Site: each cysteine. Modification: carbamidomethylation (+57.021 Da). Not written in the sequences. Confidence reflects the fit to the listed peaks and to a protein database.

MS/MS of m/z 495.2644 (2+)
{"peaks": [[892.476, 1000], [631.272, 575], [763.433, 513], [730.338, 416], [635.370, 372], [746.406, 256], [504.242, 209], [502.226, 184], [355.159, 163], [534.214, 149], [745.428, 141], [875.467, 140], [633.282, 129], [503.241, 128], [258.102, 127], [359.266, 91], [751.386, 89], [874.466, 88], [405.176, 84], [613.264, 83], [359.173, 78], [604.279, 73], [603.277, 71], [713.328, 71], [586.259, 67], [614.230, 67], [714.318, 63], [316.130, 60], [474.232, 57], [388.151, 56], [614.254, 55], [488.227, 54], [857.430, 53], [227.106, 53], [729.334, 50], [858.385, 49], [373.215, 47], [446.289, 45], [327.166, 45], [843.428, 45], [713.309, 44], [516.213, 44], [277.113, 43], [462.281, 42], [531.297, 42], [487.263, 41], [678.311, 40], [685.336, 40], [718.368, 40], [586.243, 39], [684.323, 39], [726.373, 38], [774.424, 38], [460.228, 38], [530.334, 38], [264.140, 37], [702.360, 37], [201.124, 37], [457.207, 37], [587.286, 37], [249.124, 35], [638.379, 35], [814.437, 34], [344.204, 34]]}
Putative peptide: PEQFEVIK - 50% or PEQFEVLK - 50%
The I/L forms fit the peaks equally well.
Observed mass: 988.514 Da
Ions assigned, taking the likeliest candidate: 227.106 b2, 327.166 a3, 355.159 b3, 359.266 y3, 373.215 y6-H2O²⁺, 405.176 internal EQF, 474.232 a4, 502.226 b4, 504.242 internal QFEV, 603.277 a5, 613.264 b5-H2O, 614.254 b5-NH3, 631.272 b5, 635.370 y5, 713.309 b6-NH3, 730.338 b6, 745.428 y6-H2O, 746.406 y6-NH3, 763.433 y6, 843.428 b7, 874.466 y7-H2O, 875.467 y7-NH3, 892.476 y7

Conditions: The sample was obtained from Homo sapiens. Proteolysis: trypsin. Instrument of acquisition: autoflex.